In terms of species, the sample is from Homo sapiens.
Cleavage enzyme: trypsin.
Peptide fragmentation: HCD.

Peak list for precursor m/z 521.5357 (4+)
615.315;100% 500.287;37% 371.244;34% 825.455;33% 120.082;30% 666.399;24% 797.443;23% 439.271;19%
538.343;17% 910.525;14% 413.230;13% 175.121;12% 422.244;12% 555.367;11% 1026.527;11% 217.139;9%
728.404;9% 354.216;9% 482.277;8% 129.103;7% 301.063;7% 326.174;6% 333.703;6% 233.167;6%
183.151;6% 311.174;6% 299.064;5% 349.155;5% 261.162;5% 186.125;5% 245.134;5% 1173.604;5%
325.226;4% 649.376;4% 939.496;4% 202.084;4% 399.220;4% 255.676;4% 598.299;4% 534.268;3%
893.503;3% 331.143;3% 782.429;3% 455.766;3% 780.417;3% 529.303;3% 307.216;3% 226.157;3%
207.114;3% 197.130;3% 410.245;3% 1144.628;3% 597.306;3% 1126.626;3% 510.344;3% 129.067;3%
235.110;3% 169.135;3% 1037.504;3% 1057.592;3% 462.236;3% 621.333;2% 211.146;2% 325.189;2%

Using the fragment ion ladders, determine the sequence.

The neutral mass of the precursor (m/z 521.5357, 4+) is 2082.114 Da.

Stepping through the y ions from the C-terminus, beginning from water plus a proton (19.018):
y1 175.121: +156.103 = R
y3 371.244: +196.123 = possibly P + V
y4 500.287: +129.043 = E
y5 615.315: +115.028 = D
y6 728.404: +113.089 = L/I
y7 825.455: +97.051 = P
y8 939.496: +114.041 = N
y9 1026.527: +87.031 = S
y10 1173.604: +147.077 = F
Remaining mass between the last y ion and MH+: 909.52 = a gap, not read here

b series, read from the N-terminus, beginning at a proton (1.007):
b2 226.157: +225.150 = possibly K + P
b3 325.226: +99.069 = V
b4 439.271: +114.045 = N
b5 538.343: +99.072 = V
b6 666.399: +128.056 = Q
b7 797.443: +131.044 = M
b8 910.525: +113.082 = L/I
b9 1057.592: +147.067 = F
b10 1144.628: +87.036 = S

What the steps support is <225.150>VNVQMLFSNPLDE<196.123>R; they leave the rest open. I and L are not distinguished.

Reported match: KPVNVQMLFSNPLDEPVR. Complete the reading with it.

Gap 225.150 -> KP (225.148)
Gap 196.123 -> PV (196.121)
Total: 2082.093 Da calculated, 2082.114 Da from the precursor.

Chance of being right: 0.99
Ions assigned: 120.082 is immonium F, 169.135 is PV-28 internal, 175.121 is y1, 183.151 is PL-28 internal, 186.125 is y3^2+, 197.130 is PV internal, 202.084 is SN internal, 207.114 is FS-28 internal, 211.146 is PL internal, 217.139 is ML-28 internal, 226.157 is b2, 235.110 is FS internal, 245.134 is ML internal, 261.162 is b5-17^2+, 307.216 is b3-18, 311.174 is PVN internal, 325.189 is b6-17^2+, 325.226 is b3, 326.174 is PLD internal, 331.143 is FSN-18 internal, 333.703 is b6^2+, 349.155 is FSN internal, 354.216 is y3-17, 371.244 is y3, 399.220 is b7^2+, 410.245 is PVNV internal, 413.230 is y7^2+, 422.244 is b4-17, 439.271 is b4, 455.766 is b8^2+, 462.236 is LFSN internal, 482.277 is y4-18, 500.287 is y4, 510.344 is a5, 529.303 is b9^2+, 538.343 is b5, 597.306 is y5-18, 615.315 is y5, 649.376 is b6-17, 666.399 is b6, 728.404 is y6, 780.417 is b7-17, 797.443 is b7, 825.455 is y7, 893.503 is b8-17, 910.525 is b8, 939.496 is y8, 1026.527 is y9, 1057.592 is b9, 1126.626 is b10-18, 1144.628 is b10, 1173.604 is y10